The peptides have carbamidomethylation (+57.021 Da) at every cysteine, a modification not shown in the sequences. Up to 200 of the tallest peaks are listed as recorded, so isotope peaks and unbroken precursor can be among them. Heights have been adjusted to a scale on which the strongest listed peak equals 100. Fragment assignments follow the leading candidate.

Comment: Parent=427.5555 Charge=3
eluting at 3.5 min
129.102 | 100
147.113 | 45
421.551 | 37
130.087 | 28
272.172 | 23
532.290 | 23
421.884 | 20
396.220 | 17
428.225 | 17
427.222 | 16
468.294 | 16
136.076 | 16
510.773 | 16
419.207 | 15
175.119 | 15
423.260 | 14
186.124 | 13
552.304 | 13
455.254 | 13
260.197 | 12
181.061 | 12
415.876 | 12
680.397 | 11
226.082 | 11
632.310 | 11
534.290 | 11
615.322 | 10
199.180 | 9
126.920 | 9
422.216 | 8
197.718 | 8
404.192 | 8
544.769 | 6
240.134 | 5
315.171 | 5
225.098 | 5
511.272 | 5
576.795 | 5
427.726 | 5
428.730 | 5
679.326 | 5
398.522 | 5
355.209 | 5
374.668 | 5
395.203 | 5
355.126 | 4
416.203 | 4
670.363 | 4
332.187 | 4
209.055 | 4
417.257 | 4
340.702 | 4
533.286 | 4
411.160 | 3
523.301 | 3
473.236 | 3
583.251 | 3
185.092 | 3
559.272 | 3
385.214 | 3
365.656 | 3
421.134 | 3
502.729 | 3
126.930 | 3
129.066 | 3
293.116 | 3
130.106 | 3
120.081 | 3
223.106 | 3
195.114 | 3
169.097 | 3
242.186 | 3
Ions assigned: y1 (147.11) | y2 (260.20) | y3 (423.26) | y4 (552.30) | y5 (680.40) | y5^2 (340.70) | y7^2 (455.25) | y9^2 (576.80) | y1-18 (129.10) | y1-17 (130.09) | y2-18 (242.19) | y4-18 (534.29) | y5-17^2 (332.19) | y6-17^2 (396.22) | y8-18^2 (510.77) | b2-18 (225.10) | b2-17 (226.08) | b3-17 (355.13) | b5-18 (583.25) | precursor-18^3 (421.55) | internal EY (293.12) | Y immonium (136.08) | y1-18 M+1 (130.11) | precursor-18^3 M+1 (421.88) | precursor-18^3 M+2 (422.22) | y8-18^2 M+1 (511.27)
Proposed peptide: QNETQKEYIK
Estimated confidence: 99%
Also possible: none close
Molecular formula: C55H89N15O20; Precursor mass error: +3.0 ppm; Intensity explained: 55%; Backbone bonds with an ion: 7 of 9; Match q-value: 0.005; Protein's organism: Stylophora pistillata; Observed mass: 1279.645 Da; Order taken from the database: N2-E3, T4-Q5

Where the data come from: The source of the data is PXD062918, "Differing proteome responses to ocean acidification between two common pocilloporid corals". The analysed material came from Stylophora pistillata. Conditions of this sample: material: whole body tissue; treatment: seawater pCO2 ~940 ppm; time: 62 days; medium: seawater at 28 C; method: Q Exactive HF, label-free. Digestion: trypsin. Fragmentation method: HCD.